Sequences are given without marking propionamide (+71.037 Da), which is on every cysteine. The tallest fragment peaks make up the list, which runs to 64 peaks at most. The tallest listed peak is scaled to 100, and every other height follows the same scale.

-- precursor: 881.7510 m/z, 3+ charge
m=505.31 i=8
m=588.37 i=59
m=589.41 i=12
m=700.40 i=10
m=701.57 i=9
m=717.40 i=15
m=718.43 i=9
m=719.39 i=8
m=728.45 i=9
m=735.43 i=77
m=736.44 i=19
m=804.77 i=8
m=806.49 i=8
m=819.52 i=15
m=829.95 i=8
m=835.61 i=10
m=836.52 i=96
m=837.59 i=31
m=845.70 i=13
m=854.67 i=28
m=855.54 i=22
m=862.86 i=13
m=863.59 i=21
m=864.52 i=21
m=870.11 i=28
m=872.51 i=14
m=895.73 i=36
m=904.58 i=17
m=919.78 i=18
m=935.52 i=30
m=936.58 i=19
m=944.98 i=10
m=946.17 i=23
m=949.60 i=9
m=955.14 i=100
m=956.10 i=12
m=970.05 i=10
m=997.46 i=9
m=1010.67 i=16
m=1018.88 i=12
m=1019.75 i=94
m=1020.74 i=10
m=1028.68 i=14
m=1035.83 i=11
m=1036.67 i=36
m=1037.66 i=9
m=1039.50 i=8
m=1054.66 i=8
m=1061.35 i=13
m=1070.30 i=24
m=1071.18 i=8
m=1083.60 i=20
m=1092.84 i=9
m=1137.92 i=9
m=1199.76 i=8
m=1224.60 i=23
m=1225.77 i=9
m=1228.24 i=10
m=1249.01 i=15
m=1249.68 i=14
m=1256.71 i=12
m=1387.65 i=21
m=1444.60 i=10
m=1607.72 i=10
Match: VAANMTEYSSGLYGYTVTFPASWK, highly likely, 90%
PTMs: none
Bonds covered: 8 of 23
Peak labels:
* 588.37 = y5 or b6
* 717.40 = b7
* 735.43 = y6
* 736.44 = y6 isotope
* 804.77 = b15++
* 836.52 = y7
* 837.59 = y7 isotope
* 895.73 = b17-H2O++
* 904.58 = b17++
* 935.52 = y8
* 936.58 = y8 isotope
* 946.17 = b18-H2O++
* 955.14 = b18++
* 1019.75 = b19-H2O++ or y18-H2O++
* 1028.68 = y18++ or b19++
* 1036.67 = y9
* 1037.66 = y9 isotope
* 1199.76 = y10
* 1224.60 = b12
* 1225.77 = b12 isotope
* 1228.24 = y22-H2O++
* 1256.71 = y11
* 1387.65 = b13
* 1444.60 = b14
* 1607.72 = b15

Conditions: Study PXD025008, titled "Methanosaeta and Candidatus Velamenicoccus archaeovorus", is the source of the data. Recorded for this sample: run type: fraction series; organism: Methanosaeta and Candidatus Velamenicoccus archaeovorus (enrichment culture); material: cells; medium: methanogenic medium with limonene as carbon source; extract: 10 000 S pellet (10kS cells); fraction: gel slice 02. Protein digestion was performed with trypsin. Which instrument and fragmentation? LTQ Orbitrap Velos and CID. MS2 resolution: low (0.5 m/z tolerance).